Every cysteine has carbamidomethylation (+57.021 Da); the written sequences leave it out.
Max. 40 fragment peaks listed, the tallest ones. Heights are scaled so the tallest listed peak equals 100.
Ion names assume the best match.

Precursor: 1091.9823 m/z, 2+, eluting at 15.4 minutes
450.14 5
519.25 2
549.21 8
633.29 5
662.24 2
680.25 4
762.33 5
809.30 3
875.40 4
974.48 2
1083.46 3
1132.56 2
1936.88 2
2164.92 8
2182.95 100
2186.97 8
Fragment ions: 519.25 y5 | 633.29 y6 +N | 762.33 y7 +E | 875.40 y8 +L | 974.48 y9 +V | 1132.56 y11 +GT | 450.14 b4 | 549.21 b5 +V | 680.25 b6 +M | 809.30 b7 +E | 662.24 b6-H2O | 1083.46 precursor-NH3++ | 2182.95 precursor
Assignment: SCMAVMEGGQGTVLENSEGAR, 99%
Modified residues: only the fixed ones | Chemical formula: C85H143N27O34S3 | Calculated mass: 2181.9453 Da | Error: +2.2 ppm | Intensity explained: 89% | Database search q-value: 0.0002 | Protein match: Chaperone protein DnaK (dnaK, B2UKV6) | Residues: 14-34 | Species: Akkermansia muciniphila | Precursor neutral mass: 2181.950 Da | Termini: one end was not made by the enzyme

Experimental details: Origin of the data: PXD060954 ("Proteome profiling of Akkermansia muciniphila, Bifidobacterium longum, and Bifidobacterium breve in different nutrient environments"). Origin (species): Akkermansia muciniphila ATCC BAA-835. Recorded for this sample: strain: ATCC BAA-835; treatment: monoculture; medium: BHI base medium; material: cell pellet; time: 24 h. Enzyme: trypsin. Spectra were acquired on timsTOF Pro.